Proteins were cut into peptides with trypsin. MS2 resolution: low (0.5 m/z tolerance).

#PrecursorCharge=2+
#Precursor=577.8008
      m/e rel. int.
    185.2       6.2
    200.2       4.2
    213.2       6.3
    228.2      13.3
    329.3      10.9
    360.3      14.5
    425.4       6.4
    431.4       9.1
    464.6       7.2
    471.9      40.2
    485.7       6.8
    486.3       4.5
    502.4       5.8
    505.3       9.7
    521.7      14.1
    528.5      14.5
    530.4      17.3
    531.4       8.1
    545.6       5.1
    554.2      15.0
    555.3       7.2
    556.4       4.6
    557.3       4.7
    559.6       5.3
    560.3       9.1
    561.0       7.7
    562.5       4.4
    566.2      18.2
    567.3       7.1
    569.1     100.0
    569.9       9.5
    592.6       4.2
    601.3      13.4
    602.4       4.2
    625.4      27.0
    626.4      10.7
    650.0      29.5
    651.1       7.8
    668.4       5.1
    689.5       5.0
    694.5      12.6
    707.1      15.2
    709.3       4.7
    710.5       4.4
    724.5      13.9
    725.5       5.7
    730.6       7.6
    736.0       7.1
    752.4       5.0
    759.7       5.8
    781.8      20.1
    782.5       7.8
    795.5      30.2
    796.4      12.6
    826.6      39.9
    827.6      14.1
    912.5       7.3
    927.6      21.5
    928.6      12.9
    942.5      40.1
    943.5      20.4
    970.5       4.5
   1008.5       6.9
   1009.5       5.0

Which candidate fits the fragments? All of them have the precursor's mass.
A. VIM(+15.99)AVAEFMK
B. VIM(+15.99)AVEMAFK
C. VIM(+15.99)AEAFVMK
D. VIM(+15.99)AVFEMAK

VIM(+15.99)AVAEFMK, candidate A. The b and y ions that match come to 15 for A, 11 for B, 10 for C and 11 for D.

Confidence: near certain, 99%
Marked peaks:
a2 185.2
b2 213.2
b3 360.3
y3 425.4
b4 431.4
y8^2+ 471.9
a5 502.4
y9^2+ 528.5
b5 530.4
b5 isotope 531.4
y4 554.2
y4 isotope 555.3
parent-H2O^2+ 569.1
b6 601.3
b6 isotope 602.4
y5 625.4
y5 isotope 626.4
y6 724.5
y6 isotope 725.5
b7 730.6
y7 795.5
y7 isotope 796.4
y8 942.5
y8 isotope 943.5
b9 1008.5
b9 isotope 1009.5